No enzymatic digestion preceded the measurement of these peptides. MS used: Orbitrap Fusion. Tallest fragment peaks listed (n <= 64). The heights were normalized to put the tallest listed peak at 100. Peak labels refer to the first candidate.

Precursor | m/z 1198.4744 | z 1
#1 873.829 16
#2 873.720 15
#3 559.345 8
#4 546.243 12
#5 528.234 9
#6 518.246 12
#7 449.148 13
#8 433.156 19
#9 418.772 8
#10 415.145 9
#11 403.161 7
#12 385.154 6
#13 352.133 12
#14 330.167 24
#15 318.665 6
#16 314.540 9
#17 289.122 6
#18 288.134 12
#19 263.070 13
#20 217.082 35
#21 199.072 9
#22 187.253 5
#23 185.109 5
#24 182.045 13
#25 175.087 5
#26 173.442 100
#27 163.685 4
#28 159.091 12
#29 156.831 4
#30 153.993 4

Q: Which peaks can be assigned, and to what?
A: 352.13 [y2], 217.08 [b2], 433.16 [b4], 546.24 [b5], 288.13 [y2-CH4SO], 403.16 [y3-CH4SO], 449.15 [y3-H2O], 415.15 [b4-H2O], 528.23 [b5-H2O], 518.25 [a5], 330.17 [int SEL], 159.09 [immonium W]

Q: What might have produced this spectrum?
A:
- SESELWDM[+15.9949]W: 0.99